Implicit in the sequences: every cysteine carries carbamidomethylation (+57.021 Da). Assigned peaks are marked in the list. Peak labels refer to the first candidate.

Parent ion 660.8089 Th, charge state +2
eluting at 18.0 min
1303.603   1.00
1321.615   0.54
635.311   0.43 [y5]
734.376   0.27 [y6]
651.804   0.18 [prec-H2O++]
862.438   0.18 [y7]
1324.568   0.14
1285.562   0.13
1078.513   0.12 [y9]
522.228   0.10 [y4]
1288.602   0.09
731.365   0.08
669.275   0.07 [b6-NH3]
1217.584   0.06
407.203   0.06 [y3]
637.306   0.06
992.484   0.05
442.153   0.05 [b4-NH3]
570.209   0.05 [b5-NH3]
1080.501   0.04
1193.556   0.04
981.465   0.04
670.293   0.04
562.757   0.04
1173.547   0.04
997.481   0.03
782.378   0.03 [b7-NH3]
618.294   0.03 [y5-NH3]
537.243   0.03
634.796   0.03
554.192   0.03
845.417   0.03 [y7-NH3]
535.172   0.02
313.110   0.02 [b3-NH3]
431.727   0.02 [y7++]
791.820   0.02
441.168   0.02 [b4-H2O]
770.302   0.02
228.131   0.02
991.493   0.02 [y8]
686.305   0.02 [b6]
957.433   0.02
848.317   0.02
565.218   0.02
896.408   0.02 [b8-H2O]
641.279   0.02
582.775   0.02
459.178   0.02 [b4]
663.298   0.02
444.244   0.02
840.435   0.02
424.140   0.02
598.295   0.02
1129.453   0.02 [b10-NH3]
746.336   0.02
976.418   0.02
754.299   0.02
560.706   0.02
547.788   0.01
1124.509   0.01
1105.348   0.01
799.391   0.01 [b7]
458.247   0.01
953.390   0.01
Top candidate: QNSEQVLDTMR - 99%
Modified residues: none
Monoisotopic mass: 1319.6140 Da
Error: -8.1 ppm
Explained intensity: 38%
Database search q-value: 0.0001
Protein match: RhoGAP-domain-containing protein (PDIGIT_LOCUS7163, A0A9W4UEZ5)
Residues: 316-326

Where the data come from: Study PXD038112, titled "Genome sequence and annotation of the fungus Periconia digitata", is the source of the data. Biological source: Periconia digitata. The sample: strain: Y3 (CNCM I-4278); material: mycelium. Cleavage enzyme: trypsin. Instrument | timsTOF Pro.